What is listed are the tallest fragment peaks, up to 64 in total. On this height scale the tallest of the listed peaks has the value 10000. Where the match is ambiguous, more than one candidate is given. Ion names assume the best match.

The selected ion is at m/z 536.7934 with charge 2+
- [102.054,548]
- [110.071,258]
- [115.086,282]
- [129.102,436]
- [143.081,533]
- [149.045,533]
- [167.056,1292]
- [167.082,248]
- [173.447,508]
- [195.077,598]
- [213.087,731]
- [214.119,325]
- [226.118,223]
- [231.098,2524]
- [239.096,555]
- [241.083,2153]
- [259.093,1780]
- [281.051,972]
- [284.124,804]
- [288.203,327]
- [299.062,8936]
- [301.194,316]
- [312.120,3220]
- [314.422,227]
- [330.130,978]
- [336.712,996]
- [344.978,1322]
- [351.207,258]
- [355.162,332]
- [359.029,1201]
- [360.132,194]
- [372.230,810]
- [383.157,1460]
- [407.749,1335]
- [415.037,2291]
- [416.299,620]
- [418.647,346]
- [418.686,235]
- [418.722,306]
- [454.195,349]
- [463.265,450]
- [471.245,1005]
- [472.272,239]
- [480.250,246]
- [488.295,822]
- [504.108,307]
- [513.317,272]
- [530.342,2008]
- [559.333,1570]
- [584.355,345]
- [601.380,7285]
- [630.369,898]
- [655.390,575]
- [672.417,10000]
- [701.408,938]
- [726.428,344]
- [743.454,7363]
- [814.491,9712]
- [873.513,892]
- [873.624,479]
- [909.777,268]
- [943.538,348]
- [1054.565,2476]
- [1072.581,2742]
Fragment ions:
288.203 y2 +RL
416.299 y3 +K
530.342 y4 +N
601.380 y5 +A
301.194 y5++
672.417 y6 +A
336.712 y6++
743.454 y7 +A
372.230 y7++
814.491 y8 +A
407.749 y8++
943.538 y9 +E
472.272 y9++
259.093 b2 +EE
330.130 b3 +A
471.245 b9++
513.317 y4-NH3
584.355 y5-NH3
655.390 y6-NH3
726.428 y7-NH3
463.265 y9-H2O++
241.083 b2-H2O
312.120 b3-H2O
383.157 b4-H2O
454.195 b5-H2O
102.054 a1
231.098 a2
1072.581 parent
115.086 internal-AA-CO
143.081 internal-AA
214.119 internal-AAA
Call: EEAAAANKRL (0.99)
Explained intensity: 66% | Bond coverage: 9 of 9 | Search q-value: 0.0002 | Measured neutral mass: 1071.572 Da | Order taken from the database: none

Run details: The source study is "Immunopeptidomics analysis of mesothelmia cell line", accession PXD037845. Species sampled: Homo sapiens. There was no protease digestion in this experiment. Which instrument? Orbitrap Fusion.